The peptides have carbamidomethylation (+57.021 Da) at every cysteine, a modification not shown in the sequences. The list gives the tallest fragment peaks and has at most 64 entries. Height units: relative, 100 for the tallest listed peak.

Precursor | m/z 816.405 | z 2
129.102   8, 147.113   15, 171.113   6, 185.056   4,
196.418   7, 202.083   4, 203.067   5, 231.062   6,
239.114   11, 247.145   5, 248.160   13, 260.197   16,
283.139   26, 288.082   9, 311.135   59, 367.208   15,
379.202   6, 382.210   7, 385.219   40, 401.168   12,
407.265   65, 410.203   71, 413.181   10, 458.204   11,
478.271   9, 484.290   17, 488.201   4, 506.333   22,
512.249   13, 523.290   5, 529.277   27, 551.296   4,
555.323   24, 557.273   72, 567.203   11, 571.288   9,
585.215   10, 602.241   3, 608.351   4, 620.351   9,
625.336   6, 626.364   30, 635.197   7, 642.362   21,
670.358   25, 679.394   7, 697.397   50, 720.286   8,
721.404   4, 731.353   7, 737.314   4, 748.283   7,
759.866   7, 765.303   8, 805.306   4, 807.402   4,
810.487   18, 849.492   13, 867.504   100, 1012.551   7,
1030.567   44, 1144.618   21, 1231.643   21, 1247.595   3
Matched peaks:
- y1, 147.113
- y2, 248.160
- y3, 385.219
- y4, 484.290
- y5, 555.323
- y6, 626.364
- y7, 697.397
- y8, 810.487
- y9, 867.504
- y10, 1030.567
- y11, 1144.618
- y12, 1231.643
- y14^2, 731.353
- y15^2, 759.866
- b2, 171.113
- b4, 401.168
- b5, 488.201
- b6, 602.241
- b7, 765.303
- b13, 1247.595
- y1-18, 129.102
- y3-18, 367.208
- y6-18, 608.351
- y7-18, 679.394
- y9-18, 849.492
- y10-18, 1012.551
- b6-17, 585.215
- b7-17, 748.283
- b8-17, 805.306
- a7, 737.314
- prec-18^2, 807.402
- int. DS-18, 185.056
- int. SN, 202.083
- int. DS, 203.067
- int. N[Deamidated]D, 231.062
- int. HT, 239.114
- int. GN[Deamidated]D, 288.082
Match: LGN[Deamidated]DSNYGLAAAVHTK 0.95
Formula: C70H110N20O25
Backbone bonds with an ion: 14 of 15
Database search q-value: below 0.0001
Protein: Aldehyde dehydrogenase (SMACR_08869, A0A8S8ZEQ2)
Position in protein: 417-432
Order not fixed by the main ion series: N3-D4

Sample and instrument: Sample: Sordaria macrospora. Protease: trypsin.